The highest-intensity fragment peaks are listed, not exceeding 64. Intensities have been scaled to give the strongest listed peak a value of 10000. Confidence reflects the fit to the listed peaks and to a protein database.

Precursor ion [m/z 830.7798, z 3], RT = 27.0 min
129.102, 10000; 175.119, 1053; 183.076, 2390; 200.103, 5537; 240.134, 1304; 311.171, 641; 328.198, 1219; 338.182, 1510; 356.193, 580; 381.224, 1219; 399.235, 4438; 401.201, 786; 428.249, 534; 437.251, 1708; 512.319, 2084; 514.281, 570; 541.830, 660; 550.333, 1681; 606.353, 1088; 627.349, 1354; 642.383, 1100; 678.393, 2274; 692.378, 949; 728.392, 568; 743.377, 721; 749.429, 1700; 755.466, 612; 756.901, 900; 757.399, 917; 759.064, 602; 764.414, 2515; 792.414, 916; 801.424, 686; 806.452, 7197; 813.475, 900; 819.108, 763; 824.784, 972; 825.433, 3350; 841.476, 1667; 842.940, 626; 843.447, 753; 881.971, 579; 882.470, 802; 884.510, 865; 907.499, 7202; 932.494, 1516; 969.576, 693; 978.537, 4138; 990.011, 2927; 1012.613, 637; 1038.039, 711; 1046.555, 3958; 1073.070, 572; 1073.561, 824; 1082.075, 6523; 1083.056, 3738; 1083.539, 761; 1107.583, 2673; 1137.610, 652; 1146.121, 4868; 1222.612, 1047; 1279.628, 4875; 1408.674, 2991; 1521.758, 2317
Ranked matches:
- AQKAIDTLKLEGDEATGAQIVYR (prob. 99%)
Modified residues: none; Formula: C108H180N30O37; Calculated monoisotopic mass: 2489.3126 Da; Precursor mass error: +2.0 ppm; Share of listed intensity explained: 81%; Cleavages seen: 21 of 22; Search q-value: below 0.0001; Protein's organism: Akkermansia muciniphila; Precursor neutral mass: 2489.318 Da; Order not shown by the fragments: A1-Q2
Peak assignments: 175.119 (y(1)), 183.076 (b(2)-NH3), 200.103 (b(2)), 311.171 (b(3)-NH3), 328.198 (b(3)), 338.182 (y(2)), 381.224 (b(4)-H2O), 399.235 (b(4)), 401.201 (internal-AIDT), 428.249 (internal-KAID), 437.251 (y(3)), 512.319 (b(5)), 541.830 (b(10)^2), 550.333 (y(4)), 606.353 (b(11)^2), 627.349 (b(6)), 678.393 (y(5)), 692.378 (b(13)^2), 728.392 (b(7)), 749.429 (y(6)), 756.901 (b(14)^2), 757.399 (b(14)^2+i), 764.414 (y(21)^3), 792.414 (b(15)^2), 806.452 (y(7)), 824.784 (p-H2O^3), 825.433 (y(15)^2), 841.476 (b(8)), 842.940 (b(16)^2), 843.447 (b(16)^2+i), 881.971 (y(16)^2), 882.470 (y(16)^2+i), 907.499 (y(8)), 932.494 (y(17)^2), 969.576 (b(9)), 978.537 (y(9)), 990.011 (y(18)^2), 1038.039 (y(19)-NH3^2), 1046.555 (y(19)^2), 1073.070 (y(20)-H2O^2), 1073.561 (y(20)-NH3^2), 1082.075 (y(20)^2), 1107.583 (y(10)), 1137.610 (y(21)-NH3^2), 1146.121 (y(21)^2), 1222.612 (y(11)), 1279.628 (y(12)), 1408.674 (y(13)), 1521.758 (y(14))

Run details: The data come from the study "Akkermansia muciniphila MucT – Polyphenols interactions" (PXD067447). The sample originates from Akkermansia muciniphila ATCC BAA-835. Conditions of this sample: strain: MucT (ATCC BAA-835); material: cells; medium: basal medium; treatment: vehicle control; time: 21 h. The proteins had been digested by trypsin. Acquisition: HCD on Orbitrap Exploris 480.